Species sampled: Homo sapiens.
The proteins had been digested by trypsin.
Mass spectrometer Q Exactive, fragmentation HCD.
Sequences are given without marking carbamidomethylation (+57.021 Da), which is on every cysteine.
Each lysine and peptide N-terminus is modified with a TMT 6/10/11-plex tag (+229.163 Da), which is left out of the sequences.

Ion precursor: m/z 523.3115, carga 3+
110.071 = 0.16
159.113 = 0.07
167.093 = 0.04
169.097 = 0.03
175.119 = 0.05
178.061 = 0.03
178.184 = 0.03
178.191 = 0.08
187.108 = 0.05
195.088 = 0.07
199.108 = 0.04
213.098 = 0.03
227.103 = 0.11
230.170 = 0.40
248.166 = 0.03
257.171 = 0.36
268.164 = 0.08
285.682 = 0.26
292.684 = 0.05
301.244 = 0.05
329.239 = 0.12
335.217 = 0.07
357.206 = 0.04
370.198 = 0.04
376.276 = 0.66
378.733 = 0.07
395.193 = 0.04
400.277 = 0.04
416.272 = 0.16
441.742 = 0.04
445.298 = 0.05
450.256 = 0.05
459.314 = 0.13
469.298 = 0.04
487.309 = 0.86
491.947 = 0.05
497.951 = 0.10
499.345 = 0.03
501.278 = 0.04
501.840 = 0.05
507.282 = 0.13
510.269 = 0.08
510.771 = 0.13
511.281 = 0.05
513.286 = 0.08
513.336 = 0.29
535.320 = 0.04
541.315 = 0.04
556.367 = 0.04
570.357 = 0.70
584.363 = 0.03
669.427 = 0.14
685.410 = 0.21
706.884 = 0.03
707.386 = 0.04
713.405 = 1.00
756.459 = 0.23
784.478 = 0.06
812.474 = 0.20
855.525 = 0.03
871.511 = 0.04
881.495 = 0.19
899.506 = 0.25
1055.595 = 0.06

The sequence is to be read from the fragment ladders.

At charge 3+, a precursor m/z of 523.3115 gives a neutral mass of 1566.913 Da.

The y ladder begins at 19.018 (water plus a proton) and is read from the C-terminus:
y1 376.276: +357.258 = K(+229.16)
y2 513.336: +137.060 = H
y3 570.357: +57.021 = G
y4 669.427: +99.070 = V
y5 756.459: +87.032 = S
y6 855.525: +99.066 = V
Spacing between the final y ion and MH+: 712.39 = residues left unassigned

b-ion series, N-terminus onward, starting at 1.007 (a proton):
b1 329.239: +328.232 = V with the terminal +229.16
b2 416.272: +87.033 = S
b3 487.309: +71.037 = A
b4 584.363: +97.054 = P
b5 713.405: +129.042 = E
b6 812.474: +99.069 = V
b7 899.506: +87.032 = S
b(n) 1055.595: +156.089 = a gap that could be R, or G + V
Delta (MH+ - H2O - last b): 494.31 = a gap that could be H + K(+229.16)

The spectrum matches VSAPEVSVGHK, whose calculated mass is 1566.914 Da.

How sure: 99%
Explained peaks: 110.07 [imm. H]; 159.11 [int. VS-CO]; 167.09 [int. GH-CO]; 169.10 [int. AP]; 187.11 [int. VS]; 195.09 [int. GH]; 199.11 [int. PE-CO]; 227.10 [int. PE]; 230.17 [cleaved tag]; 257.17 [y2 2+]; 285.68 [y3 2+]; 301.24 [a1]; 329.24 [b1]; 335.22 [y4 2+]; 376.28 [y1]; 378.73 [y5 2+]; 416.27 [b2]; 459.31 [a3]; 469.30 [b3-H2O]; 487.31 [b3]; 513.34 [y2]; 541.32 [y8 2+]; 556.37 [a4]; 570.36 [y3]; 584.36 [b4]; 669.43 [y4]; 685.41 [a5]; 713.41 [b5]; 756.46 [y5]; 784.48 [a6]; 812.47 [b6]; 855.53 [y6]; 871.51 [a7]; 881.50 [b7-H2O]; 899.51 [b7]; 1055.60 [b9]